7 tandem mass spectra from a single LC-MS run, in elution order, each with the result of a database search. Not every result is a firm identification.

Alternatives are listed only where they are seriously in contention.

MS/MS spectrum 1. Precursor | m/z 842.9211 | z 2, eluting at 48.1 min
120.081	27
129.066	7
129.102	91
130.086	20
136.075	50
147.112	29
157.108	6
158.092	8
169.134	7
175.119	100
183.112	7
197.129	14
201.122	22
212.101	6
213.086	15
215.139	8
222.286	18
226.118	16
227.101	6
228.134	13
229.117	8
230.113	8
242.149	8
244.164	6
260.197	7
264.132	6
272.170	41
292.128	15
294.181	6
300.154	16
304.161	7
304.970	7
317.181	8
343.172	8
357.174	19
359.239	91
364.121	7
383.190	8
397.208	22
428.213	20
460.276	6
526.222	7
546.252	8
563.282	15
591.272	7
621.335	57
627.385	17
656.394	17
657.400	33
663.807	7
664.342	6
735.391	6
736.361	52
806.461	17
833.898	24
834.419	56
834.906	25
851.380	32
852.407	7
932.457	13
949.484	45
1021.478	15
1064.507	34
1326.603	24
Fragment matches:
ion	m/z
imm. F	120.08
y1-H2O	157.11
y1-NH3	158.09
y1	175.12
int DL-CO	201.12
int DL	229.12
int DLA	300.15
b3	343.17
y3	359.24
y5	621.34
b12^2+	663.81
b7	735.39
y6	736.36
y7	851.38
b9-NH3	932.46
b9	949.48
b10	1064.51
b12	1326.60
Best hit: RGEAHLAVN[Deamidated]DFDLAR [99%]
Error: -3.1 ppm; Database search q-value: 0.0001; Precursor neutral mass: 1683.828 Da; Order not fixed by the main ion series: R1-E3, A4-A7, F11-D12, L13-A14

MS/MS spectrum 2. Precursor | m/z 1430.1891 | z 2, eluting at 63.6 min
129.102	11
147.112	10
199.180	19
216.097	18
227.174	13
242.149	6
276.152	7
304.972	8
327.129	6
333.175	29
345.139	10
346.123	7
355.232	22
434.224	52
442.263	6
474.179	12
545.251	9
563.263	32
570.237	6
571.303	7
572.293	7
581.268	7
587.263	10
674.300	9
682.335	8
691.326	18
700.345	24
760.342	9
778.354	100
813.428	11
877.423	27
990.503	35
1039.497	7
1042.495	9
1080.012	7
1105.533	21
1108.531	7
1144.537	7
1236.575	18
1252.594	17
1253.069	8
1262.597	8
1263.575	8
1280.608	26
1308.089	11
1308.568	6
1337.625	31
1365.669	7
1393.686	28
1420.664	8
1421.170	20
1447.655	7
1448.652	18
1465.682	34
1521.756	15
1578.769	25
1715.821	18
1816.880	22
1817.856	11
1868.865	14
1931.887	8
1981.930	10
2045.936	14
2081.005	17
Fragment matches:
ion	m/z
y1-H2O	129.10
y1	147.11
a2	199.18
int QS	216.10
b2	227.17
int IQ	242.15
y2	276.15
int QSE-H2O	327.13
y3	333.18
int QSE	345.14
int SEE	346.12
b3	355.23
y4	434.22
b4	442.26
int QSEE	474.18
y5-H2O	545.25
y5	563.26
b5	571.30
y6-NH3	674.30
b6-H2O	682.34
y6	691.33
b6	700.35
y7-H2O	760.34
y7	778.35
b7	813.43
y8	877.42
y9	990.50
b9	1042.50
y19^2+	1080.01
y10	1105.53
y20^2+	1144.54
y11	1236.58
y22^2+	1252.59
b11-H2O	1262.60
b11-NH3	1263.58
b11	1280.61
y23-NH3^2+	1308.09
y12	1337.63
b12	1393.69
precursor-H2O^2+	1420.66
precursor-NH3^2+	1421.17
y13-H2O	1447.66
y13-NH3	1448.65
y13	1465.68
b13	1521.76
y14	1578.77
y15	1715.82
y16	1816.88
b16	1868.87
y17	1931.89
b17	1981.93
y18	2045.94
b18	2081.01
Best hit: LIQSEEINDTHIQTMDLVSQETGEK as its M+1 isotope [99%]
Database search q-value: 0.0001; Precursor neutral mass: 2858.364 Da (M+1 peak); Order not fixed by the main ion series: none

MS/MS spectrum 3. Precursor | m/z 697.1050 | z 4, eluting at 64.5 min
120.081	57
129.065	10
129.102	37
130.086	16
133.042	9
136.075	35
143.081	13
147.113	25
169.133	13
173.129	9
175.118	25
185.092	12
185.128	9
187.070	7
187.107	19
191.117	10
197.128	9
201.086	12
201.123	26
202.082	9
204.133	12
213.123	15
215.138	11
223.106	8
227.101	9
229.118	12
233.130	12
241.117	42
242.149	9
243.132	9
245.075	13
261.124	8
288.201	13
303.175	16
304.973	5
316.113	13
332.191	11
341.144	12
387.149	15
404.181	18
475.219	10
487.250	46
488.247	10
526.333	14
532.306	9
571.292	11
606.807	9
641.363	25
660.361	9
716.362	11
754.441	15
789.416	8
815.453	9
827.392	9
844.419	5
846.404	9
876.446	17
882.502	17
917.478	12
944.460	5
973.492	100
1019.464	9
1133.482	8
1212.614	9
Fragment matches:
ion	m/z
y1-H2O	129.10
y1-NH3	130.09
y1	147.11
int AED	316.11
y3	332.19
int AAED	387.15
y9^2+	487.25
b5	526.33
y5	532.31
b11^2+	571.29
b12^2+	606.81
b6	641.36
y6	660.36
b7	754.44
y7	789.42
y8	876.45
b8	882.50
y9	973.49
b12	1212.61
Best hit: KGLQVDLQSDGAAAEDIVPSEQSLGQK as its M+2 isotope [98%]
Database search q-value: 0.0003; Precursor neutral mass: 2784.391 Da (M+2 peak); Order not fixed by the main ion series: K1-V5, S9-G11, A13-V18, S23-L24, G25-Q26

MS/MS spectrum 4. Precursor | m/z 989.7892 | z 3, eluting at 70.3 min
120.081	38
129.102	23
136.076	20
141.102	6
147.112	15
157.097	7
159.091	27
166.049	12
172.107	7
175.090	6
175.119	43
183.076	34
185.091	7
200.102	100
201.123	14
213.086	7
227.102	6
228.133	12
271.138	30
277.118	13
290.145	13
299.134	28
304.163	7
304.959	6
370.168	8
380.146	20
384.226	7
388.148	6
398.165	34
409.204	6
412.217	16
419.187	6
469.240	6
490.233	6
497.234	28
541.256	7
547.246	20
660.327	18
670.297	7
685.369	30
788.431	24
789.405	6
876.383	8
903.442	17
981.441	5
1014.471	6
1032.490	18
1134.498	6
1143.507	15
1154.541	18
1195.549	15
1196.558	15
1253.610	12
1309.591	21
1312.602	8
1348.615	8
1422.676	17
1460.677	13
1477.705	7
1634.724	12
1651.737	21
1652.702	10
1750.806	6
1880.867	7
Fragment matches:
ion	m/z
imm. F	120.08
imm. Y	136.08
int PS-CO	157.10
a2	172.11
y1	175.12
b2-NH3	183.08
int PS	185.09
b2	200.10
int NL	228.13
b3	271.14
int EF	277.12
y2	290.15
int PSN	299.13
int APSN	370.17
int PSNL	412.22
y3	419.19
int PSNLE	541.26
y4	547.25
y5	660.33
int PSNLEE	670.30
y6	788.43
y7	903.44
y8-H2O	1014.47
y8	1032.49
y18-NH3^2+	1134.50
y9	1195.55
y9 M+1	1196.56
y10	1309.59
y22^2+	1348.62
y11	1422.68
y13-NH3	1634.72
y13	1651.74
y14	1750.81
Best hit: AQAPSNLEEFEVNDLNYEDKLQEDR as its M+1 isotope [99%]
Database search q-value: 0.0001; Precursor neutral mass: 2966.346 Da (M+1 peak); Order not fixed by the main ion series: A1-Q2, P4-E11, N13-D14

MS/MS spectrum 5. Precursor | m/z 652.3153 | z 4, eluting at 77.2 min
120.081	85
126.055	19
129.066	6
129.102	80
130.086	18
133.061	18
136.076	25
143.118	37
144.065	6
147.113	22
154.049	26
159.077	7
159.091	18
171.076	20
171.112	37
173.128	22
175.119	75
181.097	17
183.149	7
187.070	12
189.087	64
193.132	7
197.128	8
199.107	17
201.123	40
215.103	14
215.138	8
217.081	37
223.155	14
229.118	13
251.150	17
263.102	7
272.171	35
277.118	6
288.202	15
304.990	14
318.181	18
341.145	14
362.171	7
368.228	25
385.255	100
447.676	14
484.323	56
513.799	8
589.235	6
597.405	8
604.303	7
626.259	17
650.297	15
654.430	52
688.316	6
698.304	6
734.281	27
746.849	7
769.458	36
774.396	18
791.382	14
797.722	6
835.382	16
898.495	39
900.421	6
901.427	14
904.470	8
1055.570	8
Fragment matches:
ion	m/z
y1	175.12
a2	189.09
y3^2+	193.13
b2	217.08
y2	288.20
y3-NH3	368.23
y3	385.26
y4	484.32
y9^2+	513.80
y5	597.41
y6	654.43
y7	769.46
y8	898.50
Best hit: SEPTQALELTEDDIKEDGIVPLR with a calcium ion in place of two protons (+37.947 Da); the site is not settled [40%]; else none of these [60%]
Precursor neutral mass: 2605.232 Da

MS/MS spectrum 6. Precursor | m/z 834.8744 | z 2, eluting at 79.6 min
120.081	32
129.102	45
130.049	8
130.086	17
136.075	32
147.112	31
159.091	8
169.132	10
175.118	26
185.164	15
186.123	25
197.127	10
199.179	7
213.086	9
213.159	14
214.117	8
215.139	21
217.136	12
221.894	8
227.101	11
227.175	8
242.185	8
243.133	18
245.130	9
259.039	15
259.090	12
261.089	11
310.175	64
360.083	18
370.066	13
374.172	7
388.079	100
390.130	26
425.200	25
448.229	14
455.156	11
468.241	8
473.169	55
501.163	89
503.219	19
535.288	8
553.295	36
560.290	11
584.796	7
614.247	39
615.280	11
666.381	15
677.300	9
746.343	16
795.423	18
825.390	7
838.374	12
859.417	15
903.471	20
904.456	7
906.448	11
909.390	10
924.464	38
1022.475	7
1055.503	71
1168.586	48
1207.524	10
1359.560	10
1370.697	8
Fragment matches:
ion	m/z
y1-H2O	129.10
y1-NH3	130.09
imm. Y	136.08
y1	147.11
int IL-CO	199.18
int EI-CO	215.14
int LM-CO	217.14
int IL	227.18
int IK	242.19
int EI	243.13
int LM	245.13
b2	259.04
int EE	259.09
int ME	261.09
y2	310.18
a3	360.08
b3-H2O	370.07
int LME	374.17
b3	388.08
int MEE	390.13
y3	425.20
a4	473.17
b4	501.16
y4-H2O	535.29
y4	553.30
y9^2+	584.80
b5	614.25
y5	666.38
y6	795.42
y7-H2O	906.45
y7	924.46
y8	1055.50
y9	1168.59
Best hit: C[Pyro-carbamidomethyl]DEILMEEIKDYK [75%]; else none of these [25%]
Precursor neutral mass: 1667.734 Da

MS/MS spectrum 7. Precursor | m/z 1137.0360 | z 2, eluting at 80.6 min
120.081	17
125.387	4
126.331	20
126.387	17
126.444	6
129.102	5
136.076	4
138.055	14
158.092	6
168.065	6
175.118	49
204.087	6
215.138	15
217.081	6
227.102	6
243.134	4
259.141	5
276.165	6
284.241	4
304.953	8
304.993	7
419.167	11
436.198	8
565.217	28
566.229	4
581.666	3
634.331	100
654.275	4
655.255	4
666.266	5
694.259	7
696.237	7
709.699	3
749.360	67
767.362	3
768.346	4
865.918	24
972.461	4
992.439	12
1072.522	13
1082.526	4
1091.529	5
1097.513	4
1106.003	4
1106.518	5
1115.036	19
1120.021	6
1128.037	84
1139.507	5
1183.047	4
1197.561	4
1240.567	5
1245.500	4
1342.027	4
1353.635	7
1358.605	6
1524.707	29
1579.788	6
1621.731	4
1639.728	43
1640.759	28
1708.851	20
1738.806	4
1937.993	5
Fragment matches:
ion	m/z
imm. F	120.08
y1-NH3	158.09
y1	175.12
a2	215.14
b2	243.13
y2-NH3	259.14
y2	276.17
y3-NH3	419.17
y3	436.20
b5	565.22
y5	634.33
a6	666.27
b6	694.26
y6	749.36
y9	992.44
y19^2+	1072.52
precursor-H2O^2+	1128.04
y10	1139.51
y11	1240.57
y12	1353.64
b14	1524.71
y14	1579.79
b15-H2O	1621.73
b15	1639.73
y15	1708.85
b16	1738.81
Best hit: ELANDELILTFGADDVVC[Carbamidomethyl]TR plus a sodium ion in place of a proton (+21.982 Da), site not determined [90%]
Precursor neutral mass: 2272.057 Da

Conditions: Source organism: Mus musculus. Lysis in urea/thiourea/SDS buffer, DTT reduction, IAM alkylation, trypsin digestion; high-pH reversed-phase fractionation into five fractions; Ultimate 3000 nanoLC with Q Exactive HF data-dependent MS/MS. Sample conditions: material: male germ cells; fraction: fraction 1. Digestion protease: trypsin. How were the spectra acquired? On Q Exactive HF, using HCD.